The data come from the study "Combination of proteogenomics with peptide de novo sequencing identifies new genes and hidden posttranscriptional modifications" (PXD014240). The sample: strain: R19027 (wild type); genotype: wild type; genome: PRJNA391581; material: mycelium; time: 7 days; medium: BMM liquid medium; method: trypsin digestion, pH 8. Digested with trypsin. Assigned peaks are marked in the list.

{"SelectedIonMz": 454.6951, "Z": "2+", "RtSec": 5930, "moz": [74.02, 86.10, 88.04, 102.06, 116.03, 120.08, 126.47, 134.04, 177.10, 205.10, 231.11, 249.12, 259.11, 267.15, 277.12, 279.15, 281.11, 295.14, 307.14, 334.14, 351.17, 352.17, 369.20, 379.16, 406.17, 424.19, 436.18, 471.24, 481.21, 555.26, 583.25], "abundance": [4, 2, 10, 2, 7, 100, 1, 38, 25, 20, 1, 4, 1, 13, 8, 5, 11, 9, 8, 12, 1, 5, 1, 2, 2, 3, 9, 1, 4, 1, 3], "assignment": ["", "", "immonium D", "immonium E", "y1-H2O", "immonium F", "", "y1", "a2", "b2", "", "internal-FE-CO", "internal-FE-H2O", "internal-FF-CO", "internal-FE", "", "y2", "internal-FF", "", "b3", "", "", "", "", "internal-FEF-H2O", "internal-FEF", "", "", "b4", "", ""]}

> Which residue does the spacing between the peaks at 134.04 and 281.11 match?
The separation is 147.07, consistent with phenylalanine (F) at residue mass 147.07.

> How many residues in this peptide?
7 residues long.

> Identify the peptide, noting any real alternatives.
GFEFFFD - 95%

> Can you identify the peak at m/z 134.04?
You are looking at y1 at m/z 134.04, which corresponds to the last residue (D), charge 1+.

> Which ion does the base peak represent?
m/z 120.08 is immonium F: the immonium ion of phenylalanine.

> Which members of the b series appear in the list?
b2, b3 and b4.